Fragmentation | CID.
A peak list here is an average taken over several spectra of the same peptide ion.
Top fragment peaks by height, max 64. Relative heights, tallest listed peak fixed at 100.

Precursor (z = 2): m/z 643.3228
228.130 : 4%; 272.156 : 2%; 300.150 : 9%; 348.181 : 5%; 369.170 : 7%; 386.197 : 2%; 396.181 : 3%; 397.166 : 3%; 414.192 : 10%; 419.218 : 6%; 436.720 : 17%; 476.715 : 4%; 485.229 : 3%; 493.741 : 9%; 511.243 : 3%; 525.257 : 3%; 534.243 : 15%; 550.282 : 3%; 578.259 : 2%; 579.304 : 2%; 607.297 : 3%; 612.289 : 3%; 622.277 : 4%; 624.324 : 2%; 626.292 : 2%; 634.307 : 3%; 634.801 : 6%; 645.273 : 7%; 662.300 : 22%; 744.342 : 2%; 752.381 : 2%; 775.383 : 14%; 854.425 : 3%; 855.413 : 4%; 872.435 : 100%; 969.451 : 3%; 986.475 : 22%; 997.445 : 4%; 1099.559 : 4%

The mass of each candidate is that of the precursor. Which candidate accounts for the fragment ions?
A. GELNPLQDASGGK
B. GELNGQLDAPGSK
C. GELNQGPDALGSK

Choose A, GELNPLQDASGGK. Compare the matched b and y ions: 16 for A, 8 for B and 8 for C.

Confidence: 0.99
Matched peaks: 228.13 is int LN, 272.16 is a3, 300.15 is b3, 348.18 is y4, 386.20 is a4, 396.18 is b4-H2O, 397.17 is b4-NH3, 414.19 is b4, 419.22 is y5, 436.72 is y9^2+, 485.23 is y10-NH3^2+, 493.74 is y10^2+, 511.24 is b5, 525.26 is int PLQDA, 534.24 is y6, 550.28 is y11^2+, 607.30 is b6-NH3, 612.29 is int PLQDAS, 624.32 is b6, 634.31 is prec-H2O^2+, 634.80 is prec-NH3^2+, 645.27 is y7-NH3, 662.30 is y7, 752.38 is b7, 775.38 is y8, 854.43 is y9-H2O, 855.41 is y9-NH3, 872.44 is y9, 969.45 is y10-NH3, 986.48 is y10, 1099.56 is y11